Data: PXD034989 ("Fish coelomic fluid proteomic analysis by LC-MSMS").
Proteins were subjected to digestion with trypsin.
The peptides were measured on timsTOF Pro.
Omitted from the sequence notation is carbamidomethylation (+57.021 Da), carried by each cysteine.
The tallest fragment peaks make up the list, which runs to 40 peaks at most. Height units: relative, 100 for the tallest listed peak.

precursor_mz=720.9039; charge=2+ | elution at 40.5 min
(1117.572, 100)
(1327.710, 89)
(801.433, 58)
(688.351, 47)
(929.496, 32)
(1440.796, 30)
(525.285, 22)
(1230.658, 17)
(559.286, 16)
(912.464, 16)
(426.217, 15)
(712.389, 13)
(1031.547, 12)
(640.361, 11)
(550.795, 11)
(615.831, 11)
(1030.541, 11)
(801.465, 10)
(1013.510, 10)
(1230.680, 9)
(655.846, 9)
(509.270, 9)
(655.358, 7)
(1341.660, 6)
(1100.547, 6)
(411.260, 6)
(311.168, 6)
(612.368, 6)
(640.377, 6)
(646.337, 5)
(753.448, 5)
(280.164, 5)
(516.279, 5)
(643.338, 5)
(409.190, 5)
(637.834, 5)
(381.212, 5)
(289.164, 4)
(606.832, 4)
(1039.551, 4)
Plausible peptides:
1) IPLSTQLYVHNR | 0.99
PTMs: none
Molecular formula: C65H105N19O18
Mass error: +3.3 ppm
Share of listed intensity explained: 86%
Cleavages seen: 10 of 11
Marked peaks:
- 289.164: y2
- 426.217: y3
- 525.285: y4
- 688.351: y5
- 801.433: y6
- 929.496: y7
- 1030.541: y8
- 1117.572: y9
- 559.286: y9^2+
- 1230.658: y10
- 615.831: y10^2+
- 1327.710: y11
- 411.260: b4
- 640.361: b6
- 753.448: b7
- 409.190: y3-NH3
- 912.464: y7-NH3
- 1013.510: y8-NH3
- 1100.547: y9-NH3
- 606.832: y10-H2O^2+
- 655.358: y11-H2O^2+
- 655.846: y11-NH3^2+
- 612.368: a6
- 712.389: parent-NH3^2+
- 1440.796: parent
- 1031.547: y8 13C